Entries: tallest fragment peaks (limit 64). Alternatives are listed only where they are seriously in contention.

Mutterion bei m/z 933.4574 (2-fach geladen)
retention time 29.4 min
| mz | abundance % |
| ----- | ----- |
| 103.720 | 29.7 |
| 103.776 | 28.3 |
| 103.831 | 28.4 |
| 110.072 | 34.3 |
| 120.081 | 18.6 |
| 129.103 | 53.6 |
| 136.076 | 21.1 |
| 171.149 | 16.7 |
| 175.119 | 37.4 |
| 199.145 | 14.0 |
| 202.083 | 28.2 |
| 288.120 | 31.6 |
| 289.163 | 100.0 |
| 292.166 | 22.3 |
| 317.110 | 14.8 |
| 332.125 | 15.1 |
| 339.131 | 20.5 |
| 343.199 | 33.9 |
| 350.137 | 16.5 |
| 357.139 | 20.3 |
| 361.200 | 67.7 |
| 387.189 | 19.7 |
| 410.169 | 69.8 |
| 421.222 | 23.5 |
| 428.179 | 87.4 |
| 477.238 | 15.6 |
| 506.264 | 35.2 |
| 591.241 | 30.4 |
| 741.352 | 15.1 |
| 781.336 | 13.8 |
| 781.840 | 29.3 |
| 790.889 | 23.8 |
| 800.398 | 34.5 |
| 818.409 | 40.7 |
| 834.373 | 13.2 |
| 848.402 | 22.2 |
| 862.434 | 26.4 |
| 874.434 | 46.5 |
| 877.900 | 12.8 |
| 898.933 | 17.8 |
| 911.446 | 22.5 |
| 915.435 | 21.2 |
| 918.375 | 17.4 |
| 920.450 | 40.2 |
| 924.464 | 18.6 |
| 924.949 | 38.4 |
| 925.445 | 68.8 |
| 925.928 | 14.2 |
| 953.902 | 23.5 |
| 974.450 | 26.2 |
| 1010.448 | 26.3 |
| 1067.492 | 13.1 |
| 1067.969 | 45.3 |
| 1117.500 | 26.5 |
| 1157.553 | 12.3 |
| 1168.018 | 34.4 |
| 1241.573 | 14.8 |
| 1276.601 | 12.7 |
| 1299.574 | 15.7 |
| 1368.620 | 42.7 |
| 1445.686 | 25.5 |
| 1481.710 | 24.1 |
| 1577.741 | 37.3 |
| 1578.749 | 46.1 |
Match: YTRPEMGNIWTLDNR [possible]
Annotation:
| m/z | ion |
|---|---|
| 136.076 | immonium Y |
| 175.119 | y(1) |
| 289.163 | y(2) |
| 421.222 | b(3) |
| 924.949 | prec-17^2 |
| 925.445 | prec-17^2 13C |
| 1445.686 | y(12) |
| 1577.741 | b(13) |
| 1578.749 | b(13) 13C |

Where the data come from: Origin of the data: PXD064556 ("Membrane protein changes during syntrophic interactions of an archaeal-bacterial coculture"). Species listed for the study: Nitratidesulfovibrio vulgaris str. Hildenborough and Methanococcus maripaludis S2. Recorded for this sample: material: whole cells; medium: CCMA medium, anaerobic, 37 °C; time: stationary phase. The peptides come from proteins digested with trypsin. Fragmentation: HCD; instrument: Orbitrap Exploris 480.